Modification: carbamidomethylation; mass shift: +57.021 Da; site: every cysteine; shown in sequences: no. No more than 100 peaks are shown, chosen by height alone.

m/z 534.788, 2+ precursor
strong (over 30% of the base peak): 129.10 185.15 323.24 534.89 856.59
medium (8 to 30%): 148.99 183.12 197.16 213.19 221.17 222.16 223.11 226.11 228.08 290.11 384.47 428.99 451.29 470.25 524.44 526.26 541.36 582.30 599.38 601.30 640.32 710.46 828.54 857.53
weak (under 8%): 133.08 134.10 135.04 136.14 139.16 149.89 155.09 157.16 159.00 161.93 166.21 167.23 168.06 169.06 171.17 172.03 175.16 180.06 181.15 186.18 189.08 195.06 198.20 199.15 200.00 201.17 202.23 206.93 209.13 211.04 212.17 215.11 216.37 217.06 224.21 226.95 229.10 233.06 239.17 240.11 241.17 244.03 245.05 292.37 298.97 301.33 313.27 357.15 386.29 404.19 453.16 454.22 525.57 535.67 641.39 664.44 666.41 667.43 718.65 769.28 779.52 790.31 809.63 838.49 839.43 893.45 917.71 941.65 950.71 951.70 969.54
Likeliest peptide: VLSEVHEQK
Confidence: 0.99
Elemental formula: C46H77N13O16; Theoretical neutral mass: 1067.5611 Da; Intensity explained: 33%; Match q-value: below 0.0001; From protein: Alpha-keto-acid decarboxylase (kdc, A0R480); Position in protein: 153-161; Organism: Mycolicibacterium smegmatis; Precursor neutral mass: 1067.561 Da; Order not shown by the fragments: E7-K9
Assignments:
m/z 129.10: y1-H2O
m/z 185.15: a2
m/z 213.19: b2
m/z 386.29: y3-H2O
m/z 404.19: y3
m/z 428.99: y7²⁺
m/z 541.36: y4
m/z 640.32: y5
m/z 641.39: y5 13C
m/z 769.28: y6
m/z 838.49: y7-H2O
m/z 839.43: y7-NH3
m/z 856.59: y7
m/z 857.53: y7 13C
m/z 969.54: y8

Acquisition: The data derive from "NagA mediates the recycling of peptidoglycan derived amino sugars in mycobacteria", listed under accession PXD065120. Species: Mycolicibacterium smegmatis. Whole-cell proteomics of Mycobacterium smegmatis wild type and a nagA deletion mutant grown in 7H9 medium to mid-exponential phase. The study asks how loss of the GlcNAc-6-P deacetylase NagA changes cell wall related protein abundance. Sample conditions: material: whole cells; medium: Middlebrook 7H9; time: mid-exponential phase (OD600 0.8); genotype: wild type. Cleaved with trypsin. Measured on Orbitrap Fusion. Low-resolution MS/MS; allow 0.5 m/z on fragment masses.